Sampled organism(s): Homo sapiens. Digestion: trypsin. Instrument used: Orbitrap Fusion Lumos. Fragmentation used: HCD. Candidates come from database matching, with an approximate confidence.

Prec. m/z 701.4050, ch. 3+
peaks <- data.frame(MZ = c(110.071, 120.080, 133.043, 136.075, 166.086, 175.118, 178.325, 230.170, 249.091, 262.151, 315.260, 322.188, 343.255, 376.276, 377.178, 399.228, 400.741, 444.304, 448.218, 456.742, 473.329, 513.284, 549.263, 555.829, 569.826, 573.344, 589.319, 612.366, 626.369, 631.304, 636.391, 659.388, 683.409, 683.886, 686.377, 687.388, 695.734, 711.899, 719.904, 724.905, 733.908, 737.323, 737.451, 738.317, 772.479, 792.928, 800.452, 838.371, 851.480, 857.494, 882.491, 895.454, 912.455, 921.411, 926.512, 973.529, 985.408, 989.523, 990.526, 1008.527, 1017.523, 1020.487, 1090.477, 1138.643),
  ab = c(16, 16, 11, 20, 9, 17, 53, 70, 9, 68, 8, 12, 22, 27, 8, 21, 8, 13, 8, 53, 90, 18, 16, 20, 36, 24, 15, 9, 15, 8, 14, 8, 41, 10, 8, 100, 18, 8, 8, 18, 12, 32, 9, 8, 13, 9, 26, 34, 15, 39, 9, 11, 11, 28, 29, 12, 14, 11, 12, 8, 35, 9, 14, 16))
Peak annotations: y1 376.276; y2 473.329; y3 636.391; y5 851.480; b5(2+) 399.228; b6(2+) 456.742; b7(2+) 513.284; b8 1138.643; b8(2+) 569.826; b9(2+) 626.369; b11(2+) 733.908; b6-17 895.454; b7-17 1008.527; b11-18(2+) 724.905; prec-17(3+) 695.734; Imm-Y 136.075; tag ion 230.170
Best candidate: (tmt)-QARPDDLLINTYPK(tmt) [very strong]
Molecular formula: C89[13C]8H158N22[15N]2O27 | Precursor error: -0.3 ppm | Explained intensity: 34% | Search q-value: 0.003 | Organism: Homo sapiens | Precursor neutral mass: 2101.193 Da | Stretches of unproven order: Q1-D5, N10-T11